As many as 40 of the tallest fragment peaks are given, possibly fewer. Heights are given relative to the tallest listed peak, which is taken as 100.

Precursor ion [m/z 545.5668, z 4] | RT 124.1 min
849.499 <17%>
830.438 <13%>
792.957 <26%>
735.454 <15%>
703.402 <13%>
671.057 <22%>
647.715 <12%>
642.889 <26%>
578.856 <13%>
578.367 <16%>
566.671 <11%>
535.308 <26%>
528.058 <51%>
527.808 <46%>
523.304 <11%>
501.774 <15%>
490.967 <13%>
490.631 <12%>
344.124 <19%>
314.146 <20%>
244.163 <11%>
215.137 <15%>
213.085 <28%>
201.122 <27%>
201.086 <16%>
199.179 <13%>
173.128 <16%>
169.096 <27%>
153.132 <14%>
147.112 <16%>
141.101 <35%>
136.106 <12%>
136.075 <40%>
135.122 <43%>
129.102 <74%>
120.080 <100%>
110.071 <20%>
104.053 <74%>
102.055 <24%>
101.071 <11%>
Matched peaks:
ion	m/z
y1-18	129.102
y19^4+i	528.058
y19^4	527.808
a2	141.101
b2	169.096
y14^2	792.957
y11^2	642.889
imm E	102.055
y18^3	671.057
y15^2	849.499
y1	147.112
y10^2	578.367
y13^3+i	490.967
y19^3	703.402
y13^3	490.631
imm Q	101.071
y15^3	566.671
Suggested sequence: APAEILN(+0.98)GKEISAQIRARLK (90%)
PTMs: deamidation on N7; Elemental formula: C95H167N29O29; Matched intensity: 43%; From protein: C-1-tetrahydrofolate synthase, cytoplasmic (MTHFD1, P11586); Residues: 2-21

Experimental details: The sample analysed here came from Homo sapiens. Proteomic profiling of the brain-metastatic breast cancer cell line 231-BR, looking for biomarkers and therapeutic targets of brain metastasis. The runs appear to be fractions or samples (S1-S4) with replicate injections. Proteolysis: trypsin. Precursors were fragmented using HCD.